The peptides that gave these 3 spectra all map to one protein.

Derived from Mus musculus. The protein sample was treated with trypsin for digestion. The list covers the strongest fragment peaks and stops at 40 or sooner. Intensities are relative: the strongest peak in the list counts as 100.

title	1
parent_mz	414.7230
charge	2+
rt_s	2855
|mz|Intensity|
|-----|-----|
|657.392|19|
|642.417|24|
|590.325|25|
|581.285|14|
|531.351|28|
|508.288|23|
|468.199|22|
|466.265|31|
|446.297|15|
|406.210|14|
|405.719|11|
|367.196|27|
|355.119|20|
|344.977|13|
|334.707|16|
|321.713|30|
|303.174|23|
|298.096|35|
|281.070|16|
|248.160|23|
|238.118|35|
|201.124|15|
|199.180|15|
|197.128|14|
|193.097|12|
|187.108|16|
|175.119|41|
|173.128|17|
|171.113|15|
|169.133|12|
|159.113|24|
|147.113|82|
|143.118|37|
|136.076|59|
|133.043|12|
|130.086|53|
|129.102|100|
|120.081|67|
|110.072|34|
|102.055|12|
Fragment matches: 147.113 = y1; 248.160 = y2; 531.351 = y5; 334.707 = y6^2; 298.096 = b2; 355.119 = b3; 468.199 = b4; 581.285 = b5; 129.102 = y1-18; 130.086 = y1-17; 133.043 = a1; 405.719 = prec-18^2; 406.210 = prec-17^2; 110.072 = imm. H
Sequences that fit:
- C[Carbamidomethyl]HGILTK	0.99

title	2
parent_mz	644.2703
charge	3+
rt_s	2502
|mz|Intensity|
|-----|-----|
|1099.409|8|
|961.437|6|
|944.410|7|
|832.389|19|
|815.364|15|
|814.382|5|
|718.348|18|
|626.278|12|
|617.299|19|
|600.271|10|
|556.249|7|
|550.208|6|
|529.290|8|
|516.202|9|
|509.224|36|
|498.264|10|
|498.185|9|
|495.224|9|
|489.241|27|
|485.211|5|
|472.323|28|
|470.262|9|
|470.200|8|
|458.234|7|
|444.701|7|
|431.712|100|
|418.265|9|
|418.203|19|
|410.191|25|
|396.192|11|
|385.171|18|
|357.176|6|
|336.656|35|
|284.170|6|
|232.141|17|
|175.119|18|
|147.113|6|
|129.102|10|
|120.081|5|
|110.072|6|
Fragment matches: 175.119 = y1; 232.141 = y2; 418.203 = y4; 489.241 = y5; 617.299 = y6; 718.348 = y7; 832.389 = y8; 961.437 = y9; 516.202 = b4; 336.656 = b5^2; 410.191 = b6^2; 1099.409 = b8; 550.208 = b8^2; 600.271 = y6-17; 814.382 = y8-18; 815.364 = y8-17; 944.410 = y9-17; 120.081 = imm. F
Sequences that fit:
- DDRERFC[Trioxidation]ENTQAGEGR	0.90

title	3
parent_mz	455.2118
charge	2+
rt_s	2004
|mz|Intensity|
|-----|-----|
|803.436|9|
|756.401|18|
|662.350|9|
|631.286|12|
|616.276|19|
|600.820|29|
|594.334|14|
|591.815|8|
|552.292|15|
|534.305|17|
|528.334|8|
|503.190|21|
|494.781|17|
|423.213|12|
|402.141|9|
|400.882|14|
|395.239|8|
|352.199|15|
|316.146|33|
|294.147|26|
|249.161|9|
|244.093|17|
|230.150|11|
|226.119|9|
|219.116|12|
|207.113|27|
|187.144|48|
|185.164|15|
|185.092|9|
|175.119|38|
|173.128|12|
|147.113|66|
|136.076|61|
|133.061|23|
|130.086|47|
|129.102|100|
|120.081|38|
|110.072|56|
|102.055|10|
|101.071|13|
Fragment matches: 147.113 = y1; 294.147 = y2; 352.199 = b3; 503.190 = b4; 616.276 = b5; 129.102 = y1-18; 130.086 = y1-17; 230.150 = y2-64; 631.286 = y5-64; 187.144 = a2; 423.213 = prec-64^2; 402.141 = internal-LHC[Trioxidation]; 110.072 = imm. H
Sequences that fit:
- TLHC[Trioxidation]LM[Oxidation]K	0.90

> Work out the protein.
Golgi apparatus protein 1 (Glg1, Q61543).

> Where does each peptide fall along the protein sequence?
DDRERFCENTQAGEGR (314-329), TLHCLMK (457-463), CHGILTK (946-952).

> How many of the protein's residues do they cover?
Residue count: 30 covered of 1175 total (3%).